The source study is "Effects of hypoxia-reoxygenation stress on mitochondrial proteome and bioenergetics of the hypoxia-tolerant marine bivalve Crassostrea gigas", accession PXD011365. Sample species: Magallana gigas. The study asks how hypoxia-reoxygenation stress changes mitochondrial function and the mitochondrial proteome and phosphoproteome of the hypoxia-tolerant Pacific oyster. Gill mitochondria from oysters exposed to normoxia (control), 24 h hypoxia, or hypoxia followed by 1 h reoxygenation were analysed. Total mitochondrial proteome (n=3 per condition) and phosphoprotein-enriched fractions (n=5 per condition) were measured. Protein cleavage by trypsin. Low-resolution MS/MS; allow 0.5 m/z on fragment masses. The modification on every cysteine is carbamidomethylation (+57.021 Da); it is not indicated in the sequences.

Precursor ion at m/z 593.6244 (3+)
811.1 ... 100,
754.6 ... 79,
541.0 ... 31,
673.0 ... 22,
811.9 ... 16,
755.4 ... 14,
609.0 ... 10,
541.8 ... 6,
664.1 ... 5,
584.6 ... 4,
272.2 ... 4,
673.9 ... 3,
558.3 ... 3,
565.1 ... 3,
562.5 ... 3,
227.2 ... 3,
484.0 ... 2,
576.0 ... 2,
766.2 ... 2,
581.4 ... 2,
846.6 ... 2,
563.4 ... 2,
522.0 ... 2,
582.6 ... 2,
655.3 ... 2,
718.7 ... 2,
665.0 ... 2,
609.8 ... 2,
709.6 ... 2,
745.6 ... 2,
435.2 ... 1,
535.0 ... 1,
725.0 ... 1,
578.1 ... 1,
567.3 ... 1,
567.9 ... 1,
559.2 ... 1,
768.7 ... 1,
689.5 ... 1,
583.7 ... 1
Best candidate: SALYQSYDDAINKYK - almost certain
Modified residues: none
Chemical formula: C80H119N19O27
Calculated mass: 1777.8523 Da
Mass error: -0.5 ppm
Explained intensity: 72%
Bond coverage: 6 of 14
Order taken from the database: S6-Y7, D8-K15
Interpreted peaks: 272.2 [b3] | 484.0 [y8^2] | 541.0 [y13^3] | 609.0 [y10^2] | 673.0 [y11^2] | 754.6 [y12^2] | 811.1 [y13^2] | 846.6 [y14^2]